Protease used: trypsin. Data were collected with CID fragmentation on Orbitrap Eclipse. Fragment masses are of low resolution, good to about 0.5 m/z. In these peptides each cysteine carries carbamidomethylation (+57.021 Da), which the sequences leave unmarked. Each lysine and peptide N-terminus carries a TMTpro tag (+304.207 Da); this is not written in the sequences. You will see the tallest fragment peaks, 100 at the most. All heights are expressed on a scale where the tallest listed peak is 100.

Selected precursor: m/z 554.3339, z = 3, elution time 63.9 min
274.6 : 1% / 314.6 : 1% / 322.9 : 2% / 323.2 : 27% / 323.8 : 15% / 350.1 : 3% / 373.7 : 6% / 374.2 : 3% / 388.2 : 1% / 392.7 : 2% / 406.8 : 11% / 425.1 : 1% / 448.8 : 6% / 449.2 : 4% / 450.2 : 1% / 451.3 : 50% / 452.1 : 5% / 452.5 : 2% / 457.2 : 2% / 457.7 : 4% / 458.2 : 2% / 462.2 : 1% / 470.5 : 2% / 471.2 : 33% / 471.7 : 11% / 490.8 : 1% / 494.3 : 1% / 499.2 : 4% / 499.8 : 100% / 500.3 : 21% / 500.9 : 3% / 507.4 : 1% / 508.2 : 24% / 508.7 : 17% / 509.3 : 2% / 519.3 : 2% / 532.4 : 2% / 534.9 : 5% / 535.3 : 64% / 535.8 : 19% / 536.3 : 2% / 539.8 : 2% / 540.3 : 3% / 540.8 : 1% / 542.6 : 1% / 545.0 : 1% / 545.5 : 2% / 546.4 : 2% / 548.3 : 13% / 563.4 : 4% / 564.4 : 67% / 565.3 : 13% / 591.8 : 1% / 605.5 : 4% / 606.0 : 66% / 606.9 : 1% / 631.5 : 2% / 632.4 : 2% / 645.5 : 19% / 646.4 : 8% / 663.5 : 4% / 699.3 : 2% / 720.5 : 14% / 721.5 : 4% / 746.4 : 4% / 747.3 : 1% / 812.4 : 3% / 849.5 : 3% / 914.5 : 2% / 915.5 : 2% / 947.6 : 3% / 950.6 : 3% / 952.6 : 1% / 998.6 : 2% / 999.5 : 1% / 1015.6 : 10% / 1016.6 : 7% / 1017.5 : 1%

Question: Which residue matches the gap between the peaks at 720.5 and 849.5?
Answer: The interval measures 129.0 and matches glutamate (E), residue mass 129.0.

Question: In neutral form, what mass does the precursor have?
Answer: 1659.980 Da [(m/z − 1.00728) × 3].

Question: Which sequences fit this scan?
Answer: HADALEGVIK (very high)

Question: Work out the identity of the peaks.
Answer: y1 (451.3), y2 (564.4), y3 (663.5), y4 (720.5), y5 (849.5), b5 (812.4), b5++ (406.8), b6++ (471.2), b7++ (499.8), b9++ (606.0), y3-H2O (645.5), y7-H2O (1015.6), y7-H2O++ (508.2), precursor-H2O+++ (548.3), y2 M+1 (565.3), y4 M+1 (721.5), y7-H2O M+1 (1016.6)

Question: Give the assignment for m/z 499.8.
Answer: m/z 499.8 is due to b7++, that is, the first 7 residues (HADALEG), charge 2+.

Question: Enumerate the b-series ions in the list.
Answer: b5, b6, b7 and b9.

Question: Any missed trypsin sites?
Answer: No missed sites.

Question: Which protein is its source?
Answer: Pyruvate oxidase [ubiquinone, cytochrome] (KY5_6387, A0A291QIY2), residues 340 to 349.